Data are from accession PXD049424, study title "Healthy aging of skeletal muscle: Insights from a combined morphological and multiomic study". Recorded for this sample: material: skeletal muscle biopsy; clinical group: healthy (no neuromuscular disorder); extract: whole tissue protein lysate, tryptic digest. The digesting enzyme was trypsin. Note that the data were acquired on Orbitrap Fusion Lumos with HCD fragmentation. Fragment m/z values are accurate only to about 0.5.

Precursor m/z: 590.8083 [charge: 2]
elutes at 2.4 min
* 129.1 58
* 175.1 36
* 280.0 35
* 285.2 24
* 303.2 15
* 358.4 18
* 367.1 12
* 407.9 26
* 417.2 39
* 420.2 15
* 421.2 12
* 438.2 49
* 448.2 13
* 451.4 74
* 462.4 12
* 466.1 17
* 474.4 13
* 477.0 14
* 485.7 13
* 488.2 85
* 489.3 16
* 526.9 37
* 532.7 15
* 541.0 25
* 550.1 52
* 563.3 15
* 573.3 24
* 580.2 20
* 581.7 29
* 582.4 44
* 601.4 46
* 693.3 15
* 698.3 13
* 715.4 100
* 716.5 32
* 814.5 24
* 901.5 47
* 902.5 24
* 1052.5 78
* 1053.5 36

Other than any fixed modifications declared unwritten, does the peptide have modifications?
Yes, specifically trioxidation on C2.

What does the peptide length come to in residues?
Its length is 10 residues.

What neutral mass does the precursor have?
By the relation M = (m/z − 1.00728) × 2, M is 1179.602 Da.

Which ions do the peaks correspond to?
y1 +R 175.1 | y2 +K 303.2 | y3 +N 417.2 | y4 +A 488.2 | y5 +L 601.4 | y6 +N 715.4 | y6(2+) 358.4 | y7 +V 814.5 | y7(2+) 407.9 | y8 +S 901.5 | y8(2+) 451.4 | y9 +C[Trioxidation] 1052.5 | y9(2+) 526.9 | b2 +KC[Trioxidation] 280.0 | b3 +S 367.1 | b4 +V 466.1 | b5 +N 580.2 | b6 +L 693.3 | y2-H2O 285.2 | y6-NH3 698.3 | b4-H2O 448.2 | a4 438.2 | precursor-H2O(2+) 581.7 | y4 13C 489.3 | y6 13C 716.5 | y8 13C 902.5 | y9 13C 1053.5

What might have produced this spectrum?
KC[Trioxidation]SVNLANKR
Probability correct: 90%

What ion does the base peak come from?
The peak at m/z 715.4 is y6: the last 6 residues (NLANKR), charge 1+.

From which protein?
Isoform 1 of Four and a half LIM domains protein 1 (FHL1, Q13642-1), residues 254 to 263 (shared; other genes: 2).

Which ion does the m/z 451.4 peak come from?
The peak at m/z 451.4 belongs to y8(2+), i.e. the last 8 residues (SVNLANKR), charge 2+.